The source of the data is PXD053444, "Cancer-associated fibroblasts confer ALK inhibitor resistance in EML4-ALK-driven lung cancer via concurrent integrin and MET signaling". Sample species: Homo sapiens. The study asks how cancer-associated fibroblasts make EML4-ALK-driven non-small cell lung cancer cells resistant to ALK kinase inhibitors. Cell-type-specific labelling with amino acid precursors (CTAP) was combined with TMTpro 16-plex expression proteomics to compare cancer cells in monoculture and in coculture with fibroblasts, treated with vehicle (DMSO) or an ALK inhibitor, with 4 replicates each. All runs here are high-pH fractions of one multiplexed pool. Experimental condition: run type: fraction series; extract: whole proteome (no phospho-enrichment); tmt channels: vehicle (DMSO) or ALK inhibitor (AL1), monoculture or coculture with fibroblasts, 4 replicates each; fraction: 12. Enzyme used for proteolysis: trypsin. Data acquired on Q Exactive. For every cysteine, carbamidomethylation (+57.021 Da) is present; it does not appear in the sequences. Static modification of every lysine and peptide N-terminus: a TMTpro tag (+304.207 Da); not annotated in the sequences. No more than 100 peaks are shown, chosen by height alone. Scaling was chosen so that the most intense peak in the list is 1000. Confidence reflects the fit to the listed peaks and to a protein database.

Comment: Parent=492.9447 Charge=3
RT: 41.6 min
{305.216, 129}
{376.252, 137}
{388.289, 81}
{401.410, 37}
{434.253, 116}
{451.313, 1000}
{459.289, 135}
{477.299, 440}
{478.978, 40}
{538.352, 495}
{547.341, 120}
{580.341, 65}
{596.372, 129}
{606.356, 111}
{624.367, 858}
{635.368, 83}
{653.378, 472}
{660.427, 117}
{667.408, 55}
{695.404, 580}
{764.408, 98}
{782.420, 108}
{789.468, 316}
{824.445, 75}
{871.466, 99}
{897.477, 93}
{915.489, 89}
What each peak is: 624.367 [b3]; 695.404 [b4]; 538.352 [y2]; 653.378 [y3]; 477.299 [b2]; 376.252 [b1]; 459.289 [b2-H2O]; 596.372 [a3]; 305.216 [intact tag]; 606.356 [b3-H2O]; 782.420 [y4]; 764.408 [y4-H2O]; 635.368 [y3-H2O]; 824.445 [b5]; 667.408 [a4]
Proposed sequence: ATFAEDSK (confidence 0.99)
Modified residues: only the fixed ones; Theoretical neutral mass: 1475.8117 Da; Share of listed intensity explained: 64%; Source protein: Endothelin-converting enzyme 1 (ECE1, P42892); Position in protein: 454-461; Protein's organism: Homo sapiens